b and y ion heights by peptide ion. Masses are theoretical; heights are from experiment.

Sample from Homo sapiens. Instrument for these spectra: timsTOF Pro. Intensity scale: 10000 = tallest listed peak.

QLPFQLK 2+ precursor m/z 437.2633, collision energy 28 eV
260.20 6543 [y2]
388.26 10000 [y3]
486.27 4136 [b4]
535.32 8345 [y4]
632.38 5640 [y5]
745.46 8799 [y6]

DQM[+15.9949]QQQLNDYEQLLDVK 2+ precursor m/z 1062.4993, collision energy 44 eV
361.21 5625 [y3]
391.13 5703 [b3]
474.29 10000 [y4]
519.19 4531 [b4]
587.38 3203 [y5]
647.25 8125 [b5]
775.30 5938 [b6]
844.48 5234 [y7]
888.39 7578 [b7]
1002.43 5469 [b8]
1007.54 1953 [y8]
1280.52 1875 [b10]

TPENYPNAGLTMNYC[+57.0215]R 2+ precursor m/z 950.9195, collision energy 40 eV
442.19 7690 [b4]
498.21 5898 [y3]
605.26 4785 [b5]
612.26 4102 [y4]
743.30 5127 [y5]
816.35 7349 [b7]
844.34 6323 [y6]
944.41 6582 [b9]
957.43 2563 [y7]
1014.45 4871 [y8]
1085.49 10000 [y9]
1199.53 4187 [y10]
1296.58 4016 [y11]

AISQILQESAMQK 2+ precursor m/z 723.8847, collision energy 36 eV
275.17 7744 [y2]
477.25 4919 [y4]
513.30 4355 [b5]
564.28 8145 [y5]
693.32 7017 [y6]
821.38 10000 [y7]
934.47 7095 [y8]
1047.55 5000 [y9]
1175.61 5161 [y10]
1262.64 3467 [y11]

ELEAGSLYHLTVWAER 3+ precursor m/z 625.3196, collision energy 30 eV
561.28 4272 [y4]
687.86 10000 [y11^2]
716.37 7949 [y12^2]
751.89 10000 [y13^2]
761.39 5981 [y6]
816.41 8633 [y14^2]
1011.54 3247 [y8]